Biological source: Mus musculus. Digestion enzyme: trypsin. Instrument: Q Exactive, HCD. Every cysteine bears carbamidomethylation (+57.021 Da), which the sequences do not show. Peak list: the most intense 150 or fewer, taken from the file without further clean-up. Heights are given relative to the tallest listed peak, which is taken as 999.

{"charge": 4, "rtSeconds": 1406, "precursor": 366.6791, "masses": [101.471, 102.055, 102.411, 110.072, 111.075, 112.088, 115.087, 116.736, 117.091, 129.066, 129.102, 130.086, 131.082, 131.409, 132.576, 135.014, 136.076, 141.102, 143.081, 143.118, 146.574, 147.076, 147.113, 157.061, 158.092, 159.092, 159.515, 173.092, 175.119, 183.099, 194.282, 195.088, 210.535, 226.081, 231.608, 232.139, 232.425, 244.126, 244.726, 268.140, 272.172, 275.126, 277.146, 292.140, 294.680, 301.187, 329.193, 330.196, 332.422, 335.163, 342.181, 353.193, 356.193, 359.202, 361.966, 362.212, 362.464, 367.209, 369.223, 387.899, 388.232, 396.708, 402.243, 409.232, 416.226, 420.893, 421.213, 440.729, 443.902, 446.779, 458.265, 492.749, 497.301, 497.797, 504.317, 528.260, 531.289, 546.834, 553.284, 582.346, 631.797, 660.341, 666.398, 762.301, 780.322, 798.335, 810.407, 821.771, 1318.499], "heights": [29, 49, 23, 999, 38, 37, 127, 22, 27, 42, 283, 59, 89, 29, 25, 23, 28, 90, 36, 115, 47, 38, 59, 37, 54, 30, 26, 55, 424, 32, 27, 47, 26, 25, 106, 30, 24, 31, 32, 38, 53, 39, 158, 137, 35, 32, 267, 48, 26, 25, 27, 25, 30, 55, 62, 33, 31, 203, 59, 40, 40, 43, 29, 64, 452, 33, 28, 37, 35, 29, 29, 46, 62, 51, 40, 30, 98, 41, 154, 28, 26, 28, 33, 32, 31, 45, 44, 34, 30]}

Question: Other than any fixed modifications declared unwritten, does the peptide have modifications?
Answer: No, none to report.

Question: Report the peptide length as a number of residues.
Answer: It contains 15 residues.

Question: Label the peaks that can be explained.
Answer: y1 at 175.12 | y2 at 232.14 | y3 at 329.19 | y4 at 416.23 | y5 at 553.28 | y5^2+ at 277.15 | y10^2+ at 492.75 | b3 at 292.14 | b3^2+ at 146.57 | b9 at 798.34 | y1-NH3 at 158.09 | y5-H2O^2+ at 268.14 | y7-H2O^2+ at 353.19 | y8-H2O^2+ at 396.71 | b5-H2O^2+ at 231.61 | b6-H2O^2+ at 275.13 | b9-H2O at 780.32 | GH internal at 195.09 | immonium H at 110.07 | immonium R-NH3 at 112.09 | immonium H M+1 at 111.08 | y3 M+1 at 330.20

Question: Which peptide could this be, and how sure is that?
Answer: PGHTSSSSGLHSPGR
Confidence: firm, 99%

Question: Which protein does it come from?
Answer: Ankyrin repeat and LEM domain-containing protein 2 (Ankle2, Q6P1H6), residues 929 to 943.

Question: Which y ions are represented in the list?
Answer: y1, y2, y3, y4, y5 and y10.

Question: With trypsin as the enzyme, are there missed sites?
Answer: The peptide contains none.